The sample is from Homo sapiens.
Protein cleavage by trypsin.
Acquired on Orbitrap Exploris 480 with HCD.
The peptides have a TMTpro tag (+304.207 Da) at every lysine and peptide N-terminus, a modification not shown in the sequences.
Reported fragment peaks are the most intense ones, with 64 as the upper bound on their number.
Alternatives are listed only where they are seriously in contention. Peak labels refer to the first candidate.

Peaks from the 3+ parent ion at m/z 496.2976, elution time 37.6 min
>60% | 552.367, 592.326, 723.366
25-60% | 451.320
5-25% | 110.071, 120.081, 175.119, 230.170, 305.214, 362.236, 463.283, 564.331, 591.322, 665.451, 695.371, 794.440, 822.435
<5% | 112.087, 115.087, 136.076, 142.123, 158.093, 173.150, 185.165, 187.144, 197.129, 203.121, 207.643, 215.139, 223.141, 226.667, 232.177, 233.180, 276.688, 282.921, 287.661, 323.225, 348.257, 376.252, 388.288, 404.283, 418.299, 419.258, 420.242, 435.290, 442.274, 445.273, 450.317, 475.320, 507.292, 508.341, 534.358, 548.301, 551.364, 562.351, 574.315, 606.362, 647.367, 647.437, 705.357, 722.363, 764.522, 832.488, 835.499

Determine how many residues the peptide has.
8 amino acid residues.

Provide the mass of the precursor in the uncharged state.
1485.871 Da [(m/z − 1.00728) × 3].

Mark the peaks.
451.32 y1; 552.37 y2; 276.69 y2++; 665.45 y3; 764.52 y4; 362.24 b1; 463.28 b2; 592.33 b3; 723.37 b4; 822.44 b5; 534.36 y2-H2O; 647.44 y3-H2O; 445.27 b2-H2O; 574.32 b3-H2O; 705.36 b4-H2O; 435.29 a2; 564.33 a3; 695.37 a4; 794.44 a5; 187.14 int(IT-CO); 197.13 int(IT-H2O); 215.14 int(IT); 305.21 tag ion

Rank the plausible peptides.
GTEMVITK
Certainty: near certain, 99%

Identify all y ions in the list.
y1, y2, y3 and y4.

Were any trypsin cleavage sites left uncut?
Missed sites: 0.

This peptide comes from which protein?
T-box transcription factor TBX3 (TBX3, O15119), residues 120 to 127; the same sequence is also encoded elsewhere (other genes: 1).